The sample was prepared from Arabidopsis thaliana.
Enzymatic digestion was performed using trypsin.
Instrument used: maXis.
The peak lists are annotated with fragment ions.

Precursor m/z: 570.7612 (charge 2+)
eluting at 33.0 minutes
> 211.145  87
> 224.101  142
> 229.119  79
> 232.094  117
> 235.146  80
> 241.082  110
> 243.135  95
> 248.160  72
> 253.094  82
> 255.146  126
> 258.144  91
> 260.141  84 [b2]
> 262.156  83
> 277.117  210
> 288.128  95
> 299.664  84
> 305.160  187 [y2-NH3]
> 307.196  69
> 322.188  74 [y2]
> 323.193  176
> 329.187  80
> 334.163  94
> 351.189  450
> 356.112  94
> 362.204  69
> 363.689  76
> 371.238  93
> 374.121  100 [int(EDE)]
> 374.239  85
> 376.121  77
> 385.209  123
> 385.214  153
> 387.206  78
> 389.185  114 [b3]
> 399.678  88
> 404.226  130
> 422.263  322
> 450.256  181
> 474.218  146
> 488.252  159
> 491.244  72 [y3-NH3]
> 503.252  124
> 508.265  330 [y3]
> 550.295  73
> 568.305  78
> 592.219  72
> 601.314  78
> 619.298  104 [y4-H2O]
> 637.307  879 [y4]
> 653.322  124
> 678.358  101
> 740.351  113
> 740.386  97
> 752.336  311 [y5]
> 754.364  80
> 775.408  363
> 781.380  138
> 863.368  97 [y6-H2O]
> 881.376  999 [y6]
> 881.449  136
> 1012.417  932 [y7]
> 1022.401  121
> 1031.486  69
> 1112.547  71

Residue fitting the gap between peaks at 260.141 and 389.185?
They sit 129.044 apart, and that matches glutamate (E) (residue mass 129.043).

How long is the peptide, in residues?
8 amino acid residues.

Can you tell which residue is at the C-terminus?
R, that is, arginine.

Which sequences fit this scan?
KMEDEWFR
Chance of being right: 0.99
Not ruled out: none found

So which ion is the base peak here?
m/z 881.376 is identified as y6, representing the last 6 residues (EDEWFR), charge 1+.

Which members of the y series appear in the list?
y2, y3, y4, y5, y6 and y7.

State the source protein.
Eukaryotic translation initiation factor isoform 4G-2 (EIF(ISO)4G2, O82233), residues 705 to 712; it is shared, with other genes numbering 1.

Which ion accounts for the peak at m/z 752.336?
For m/z 752.336, the assignment is y5: the last 5 residues (DEWFR), charge 1+.